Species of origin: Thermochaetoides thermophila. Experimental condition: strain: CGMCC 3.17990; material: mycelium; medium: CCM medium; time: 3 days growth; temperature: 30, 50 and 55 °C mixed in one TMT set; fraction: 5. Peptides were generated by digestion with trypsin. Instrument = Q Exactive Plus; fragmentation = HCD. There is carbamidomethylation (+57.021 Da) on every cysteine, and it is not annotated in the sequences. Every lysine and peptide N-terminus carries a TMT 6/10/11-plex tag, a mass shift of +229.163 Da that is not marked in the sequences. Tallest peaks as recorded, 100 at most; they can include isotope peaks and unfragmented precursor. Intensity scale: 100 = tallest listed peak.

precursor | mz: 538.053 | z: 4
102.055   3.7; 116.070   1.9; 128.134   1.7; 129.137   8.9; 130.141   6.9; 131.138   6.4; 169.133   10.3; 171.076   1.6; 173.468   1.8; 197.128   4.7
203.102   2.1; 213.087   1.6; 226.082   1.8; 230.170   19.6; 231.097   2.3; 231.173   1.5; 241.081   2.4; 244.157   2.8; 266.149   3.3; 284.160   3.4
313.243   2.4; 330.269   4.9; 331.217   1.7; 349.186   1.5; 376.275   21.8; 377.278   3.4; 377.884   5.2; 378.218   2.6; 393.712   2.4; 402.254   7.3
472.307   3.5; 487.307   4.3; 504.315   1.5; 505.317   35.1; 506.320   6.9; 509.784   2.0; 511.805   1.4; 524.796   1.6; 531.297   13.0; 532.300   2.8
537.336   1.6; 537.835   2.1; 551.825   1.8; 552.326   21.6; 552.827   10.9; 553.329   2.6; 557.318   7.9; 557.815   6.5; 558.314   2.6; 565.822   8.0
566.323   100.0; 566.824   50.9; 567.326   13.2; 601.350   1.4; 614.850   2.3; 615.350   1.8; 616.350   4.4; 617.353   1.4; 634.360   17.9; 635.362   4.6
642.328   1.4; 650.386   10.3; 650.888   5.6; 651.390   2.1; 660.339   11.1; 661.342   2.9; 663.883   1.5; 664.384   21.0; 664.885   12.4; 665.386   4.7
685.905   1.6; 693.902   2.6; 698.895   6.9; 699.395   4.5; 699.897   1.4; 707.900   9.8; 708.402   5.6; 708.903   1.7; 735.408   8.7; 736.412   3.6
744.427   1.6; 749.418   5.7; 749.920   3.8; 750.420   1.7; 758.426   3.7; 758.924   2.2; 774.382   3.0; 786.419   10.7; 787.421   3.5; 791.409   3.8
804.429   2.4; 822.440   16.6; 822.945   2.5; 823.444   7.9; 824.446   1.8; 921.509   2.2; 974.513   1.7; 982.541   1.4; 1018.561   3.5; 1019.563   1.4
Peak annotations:
| m/z | ion |
|---|---|
| 376.275 | y1 |
| 505.317 | y2 |
| 634.360 | y3 |
| 735.408 | y4 |
| 822.440 | y5 |
| 921.509 | y6 |
| 1018.561 | y7 |
| 509.784 | y7(2+) |
| 331.217 | b1 |
| 402.254 | b2 |
| 531.297 | b3 |
| 660.339 | b4 |
| 774.382 | b5 |
| 566.323 | b6(2+) |
| 614.850 | b7(2+) |
| 664.384 | b8(2+) |
| 707.900 | b9(2+) |
| 758.426 | b10(2+) |
| 487.307 | y2-H2O |
| 244.157 | y2-H2O(2+) |
| 616.350 | y3-H2O |
| 804.429 | y5-H2O |
| 642.328 | b4-H2O |
| 557.318 | b6-H2O(2+) |
| 698.895 | b9-H2O(2+) |
| 749.418 | b10-H2O(2+) |
| 169.133 | internal PV-CO |
| 197.128 | internal PV |
| 203.102 | internal TE-CO |
| 213.087 | internal TE-H2O |
| 231.097 | internal TE |
| 266.149 | internal PVS-H2O |
| 284.160 | internal PVS |
| 472.307 | internal NK |
| 601.350 | internal ENK |
| 102.055 | imm E |
| 230.170 | whole tag |
| 128.134 | reporter ion |
| 129.137 | reporter ion |
| 130.141 | reporter ion |
| 131.138 | reporter ion |
| 231.173 | whole tag+i |
| 377.278 | y1+i |
| 506.320 | y2+i |
| 532.300 | b3+i |
| 557.815 | b6-H2O(2+)+i |
| 558.314 | b6-H2O(2+)+2i |
| 566.824 | b6(2+)+i |
| 567.326 | b6(2+)+2i |
| 615.350 | b7(2+)+i |
| 617.353 | y3-H2O+i |
| 635.362 | y3+i |
| 661.342 | b4+i |
| 664.885 | b8(2+)+i |
| 665.386 | b8(2+)+2i |
| 699.395 | b9-H2O(2+)+i |
| 699.897 | b9-H2O(2+)+2i |
| 708.402 | b9(2+)+i |
| 708.903 | b9(2+)+2i |
| 736.412 | y4+i |
| 749.920 | b10-H2O(2+)+i |
| 750.420 | b10-H2O(2+)+2i |
| 758.924 | b10(2+)+i |
| 823.444 | y5+i |
| 824.446 | y5+2i |
| 1019.563 | y7+i |
Best hit: TAEENKPVSTEEK
Reliability: 0.99
Matched intensity: 81% | Cleavages seen: 12 of 12 | Protein's organism: Chaetomium thermophilum | Order not shown by the fragments: none